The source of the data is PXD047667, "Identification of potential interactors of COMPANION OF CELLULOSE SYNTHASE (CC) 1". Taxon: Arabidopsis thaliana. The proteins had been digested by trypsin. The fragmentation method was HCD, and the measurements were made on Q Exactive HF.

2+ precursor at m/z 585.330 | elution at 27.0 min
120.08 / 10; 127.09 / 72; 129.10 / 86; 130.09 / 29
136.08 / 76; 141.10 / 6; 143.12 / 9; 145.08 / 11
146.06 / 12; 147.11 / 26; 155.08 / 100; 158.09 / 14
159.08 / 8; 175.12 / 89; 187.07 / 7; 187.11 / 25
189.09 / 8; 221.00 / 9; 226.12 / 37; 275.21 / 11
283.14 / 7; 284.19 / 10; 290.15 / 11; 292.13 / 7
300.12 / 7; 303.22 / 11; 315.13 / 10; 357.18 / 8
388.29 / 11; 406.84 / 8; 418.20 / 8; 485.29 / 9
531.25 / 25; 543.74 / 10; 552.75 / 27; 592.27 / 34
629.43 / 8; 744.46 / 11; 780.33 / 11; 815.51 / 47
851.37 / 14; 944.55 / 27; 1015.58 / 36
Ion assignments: 147.11 is y(1) | 275.21 is y(2) | 388.29 is y(3) | 629.43 is y(5) | 744.46 is y(6) | 815.51 is y(7) | 944.55 is y(8) | 1015.58 is y(9) | 155.08 is b(2) | 226.12 is b(3) | 129.10 is y(1)-H2O | 130.09 is y(1)-NH3 | 127.09 is a(2) | 159.08 is internal-AD-CO | 187.07 is internal-AD | 315.13 is internal-ADQ | 357.18 is internal-DQL
Top candidate: GPAEADQLLKK
Confidence: secure, 99%
Modified residues: none
Chemical formula: C51H88N14O17
Theoretical neutral mass: 1168.6452 Da
Matched intensity: 53%
Bonds covered: 8 of 10
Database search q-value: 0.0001
Stretches of unproven order: G1-P2, Q7-L8